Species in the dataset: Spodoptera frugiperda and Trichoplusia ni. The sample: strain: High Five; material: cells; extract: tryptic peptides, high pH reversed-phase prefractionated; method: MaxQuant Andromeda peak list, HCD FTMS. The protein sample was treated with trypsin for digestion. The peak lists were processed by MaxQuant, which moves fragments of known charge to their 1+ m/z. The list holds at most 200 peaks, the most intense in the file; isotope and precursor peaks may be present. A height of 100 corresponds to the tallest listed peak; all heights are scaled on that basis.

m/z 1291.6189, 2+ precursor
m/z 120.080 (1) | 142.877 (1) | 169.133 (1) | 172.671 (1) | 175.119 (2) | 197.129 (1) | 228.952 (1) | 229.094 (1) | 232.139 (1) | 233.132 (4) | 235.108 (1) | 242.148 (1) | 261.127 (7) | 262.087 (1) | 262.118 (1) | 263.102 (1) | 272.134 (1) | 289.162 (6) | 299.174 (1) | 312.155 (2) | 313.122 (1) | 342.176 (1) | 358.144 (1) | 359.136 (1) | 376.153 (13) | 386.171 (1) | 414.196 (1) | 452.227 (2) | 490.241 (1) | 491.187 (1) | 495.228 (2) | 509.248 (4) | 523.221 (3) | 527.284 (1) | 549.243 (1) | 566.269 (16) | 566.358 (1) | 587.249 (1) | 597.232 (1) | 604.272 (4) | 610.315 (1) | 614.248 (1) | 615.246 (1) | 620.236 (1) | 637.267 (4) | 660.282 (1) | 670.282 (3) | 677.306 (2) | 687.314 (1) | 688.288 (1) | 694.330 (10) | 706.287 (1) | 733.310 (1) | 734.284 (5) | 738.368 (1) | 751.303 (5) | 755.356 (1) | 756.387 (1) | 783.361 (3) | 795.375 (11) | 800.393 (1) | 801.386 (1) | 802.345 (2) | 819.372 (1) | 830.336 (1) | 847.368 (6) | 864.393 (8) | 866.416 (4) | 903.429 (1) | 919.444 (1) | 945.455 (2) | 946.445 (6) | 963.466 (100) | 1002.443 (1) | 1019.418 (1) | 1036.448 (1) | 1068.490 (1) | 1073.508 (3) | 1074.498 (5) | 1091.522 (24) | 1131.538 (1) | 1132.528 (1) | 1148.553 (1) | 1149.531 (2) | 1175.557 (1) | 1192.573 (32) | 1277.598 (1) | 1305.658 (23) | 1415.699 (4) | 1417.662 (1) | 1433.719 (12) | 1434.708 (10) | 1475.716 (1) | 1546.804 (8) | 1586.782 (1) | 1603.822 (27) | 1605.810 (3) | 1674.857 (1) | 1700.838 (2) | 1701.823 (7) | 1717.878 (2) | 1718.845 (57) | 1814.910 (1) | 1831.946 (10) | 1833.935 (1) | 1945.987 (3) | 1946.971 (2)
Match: M(ox)LDFNNIN(deam)GLQLTQPATQGGYGGR
P(correct): 0.99
Modified residues: oxidation on M1 and deamidation on N8; Calculated monoisotopic mass: 2581.2231 Da; Cleavages seen: 22 of 23; Observed mass: 2581.223 Da; Residues the ladder does not order: M1-L2
Peak assignments:
F immonium: 120.080
y1: 175.119
b2-CH4SO: 197.129
int(NN): 229.094
y2: 232.139
a2: 233.132
int(DF-CO): 235.108
b2: 261.127
int(FN): 262.118
int(DF): 263.102
y3-NH3: 272.134
y3: 289.162
int(GLQ): 299.174
b3-CH4SO: 312.155
int(NNI): 342.176
b3-H2O: 358.144
b3: 376.153
int(N(deam)GLQ): 414.196
y4: 452.227
int(DFNN): 491.187
a4: 495.228
y5: 509.248
b4: 523.221
y6-NH3: 549.243
y6: 566.269
b5-NH3: 620.236
b5: 637.267
y7-NH3: 677.306
b6-CH4SO: 687.314
y7: 694.330
b6-NH3: 734.284
b6: 751.303
y8: 795.375
b7-CH4SO: 800.393
b7-NH3: 847.368
b7: 864.393
y9: 866.416
y10-H2O: 945.455
y10-NH3: 946.445
y10: 963.466
b9-NH3: 1019.418
b9: 1036.448
y11-H2O: 1073.508
y11-NH3: 1074.498
y11: 1091.522
b10: 1149.531
y12-NH3: 1175.557
y12: 1192.573
b11: 1277.598
y13: 1305.658
y14-H2O: 1415.699
y14: 1433.719
y15: 1546.804
y16-NH3: 1586.782
y16: 1603.822
y17-H2O: 1700.838
y17-NH3: 1701.823
y17: 1718.845
y18-NH3: 1814.910
y18: 1831.946
y19: 1945.987